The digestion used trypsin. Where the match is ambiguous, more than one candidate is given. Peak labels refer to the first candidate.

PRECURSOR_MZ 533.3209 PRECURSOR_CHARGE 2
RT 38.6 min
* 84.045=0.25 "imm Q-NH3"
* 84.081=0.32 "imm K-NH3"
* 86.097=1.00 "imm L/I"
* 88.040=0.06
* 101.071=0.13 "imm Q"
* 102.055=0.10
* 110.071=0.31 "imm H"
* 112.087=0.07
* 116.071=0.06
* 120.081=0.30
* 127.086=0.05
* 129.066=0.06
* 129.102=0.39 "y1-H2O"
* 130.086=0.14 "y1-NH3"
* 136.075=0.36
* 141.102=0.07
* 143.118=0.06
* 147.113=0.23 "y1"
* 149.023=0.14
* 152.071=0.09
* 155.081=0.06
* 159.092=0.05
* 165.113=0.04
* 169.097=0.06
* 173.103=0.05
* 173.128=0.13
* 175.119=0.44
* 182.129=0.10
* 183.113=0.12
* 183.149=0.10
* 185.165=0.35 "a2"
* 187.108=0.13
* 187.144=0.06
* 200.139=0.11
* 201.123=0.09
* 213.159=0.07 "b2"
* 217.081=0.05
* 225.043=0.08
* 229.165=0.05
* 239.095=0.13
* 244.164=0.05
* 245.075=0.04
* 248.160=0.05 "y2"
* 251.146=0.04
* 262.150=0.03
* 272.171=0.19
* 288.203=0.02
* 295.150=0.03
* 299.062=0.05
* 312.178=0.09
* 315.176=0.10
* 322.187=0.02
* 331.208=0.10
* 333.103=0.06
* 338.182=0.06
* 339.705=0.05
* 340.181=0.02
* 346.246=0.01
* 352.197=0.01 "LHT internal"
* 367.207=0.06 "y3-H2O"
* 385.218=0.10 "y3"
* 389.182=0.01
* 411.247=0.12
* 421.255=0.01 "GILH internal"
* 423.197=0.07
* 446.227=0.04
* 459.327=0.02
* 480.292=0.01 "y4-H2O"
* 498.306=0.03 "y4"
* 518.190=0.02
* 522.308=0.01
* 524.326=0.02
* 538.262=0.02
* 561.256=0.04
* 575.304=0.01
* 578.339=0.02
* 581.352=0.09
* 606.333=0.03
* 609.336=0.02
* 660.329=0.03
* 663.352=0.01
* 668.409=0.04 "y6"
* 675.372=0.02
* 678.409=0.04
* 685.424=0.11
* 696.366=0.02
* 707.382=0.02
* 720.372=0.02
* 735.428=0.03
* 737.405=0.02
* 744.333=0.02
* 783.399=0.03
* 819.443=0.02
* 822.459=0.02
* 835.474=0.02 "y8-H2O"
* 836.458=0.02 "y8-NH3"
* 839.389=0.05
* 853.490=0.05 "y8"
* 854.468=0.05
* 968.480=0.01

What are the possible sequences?
1) LVGQGILHTK - good, 90%

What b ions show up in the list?
b2.

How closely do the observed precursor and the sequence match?
The expected m/z is 533.3244, making the error -6.5 ppm.

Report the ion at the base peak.
m/z 86.097 is imm L/I: the immonium ion of leucine or isoleucine.

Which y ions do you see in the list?
y1, y2, y3, y4, y6 and y8.